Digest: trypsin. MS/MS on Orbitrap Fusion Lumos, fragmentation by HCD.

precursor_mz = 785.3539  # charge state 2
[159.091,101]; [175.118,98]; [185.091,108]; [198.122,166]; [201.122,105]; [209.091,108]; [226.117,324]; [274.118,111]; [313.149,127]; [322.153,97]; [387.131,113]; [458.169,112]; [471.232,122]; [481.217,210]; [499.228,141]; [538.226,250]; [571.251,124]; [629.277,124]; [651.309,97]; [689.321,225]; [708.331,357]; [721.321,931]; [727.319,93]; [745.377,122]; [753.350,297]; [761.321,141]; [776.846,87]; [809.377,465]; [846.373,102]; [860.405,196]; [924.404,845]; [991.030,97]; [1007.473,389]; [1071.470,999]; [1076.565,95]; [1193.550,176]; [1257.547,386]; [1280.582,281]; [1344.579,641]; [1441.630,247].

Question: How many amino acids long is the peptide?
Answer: 13 amino acid residues.

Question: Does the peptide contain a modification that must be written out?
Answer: Yes. To report: carbamidomethylation on the N-terminus and oxidation on M12.

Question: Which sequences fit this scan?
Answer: [Carbamidomethyl]-APSWFDTGLSEM[Oxidation]R (confidence 85%)

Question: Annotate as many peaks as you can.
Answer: 159.091 imm. W, 175.118 y1, 185.091 internal PS, 198.122 a2, 201.122 internal LS, 226.117 b2, 274.118 internal SW, 313.149 b3, 322.153 y2, 471.232 a4, 481.217 b4-H2O, 499.228 b4, 538.226 y4, 629.277 y10 2+, 651.309 y5, 689.321 y12-CH4SO 2+, 708.331 y6, 721.321 y12 2+, 745.377 y7-CH4SO, 753.350 p-CH4SO 2+, 761.321 b6, 809.377 y7, 860.405 y8-CH4SO, 924.404 y8, 1007.473 y9-CH4SO, 1071.470 y9, 1193.550 y10-CH4SO, 1257.547 y10, 1280.582 y11-CH4SO, 1344.579 y11, 1441.630 y12

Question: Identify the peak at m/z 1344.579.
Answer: m/z: 1344.579 | Ion: y11 | Description: the last 11 residues (SWFDTGLSEMR), charge 1+

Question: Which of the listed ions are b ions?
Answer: b2, b3, b4 and b6.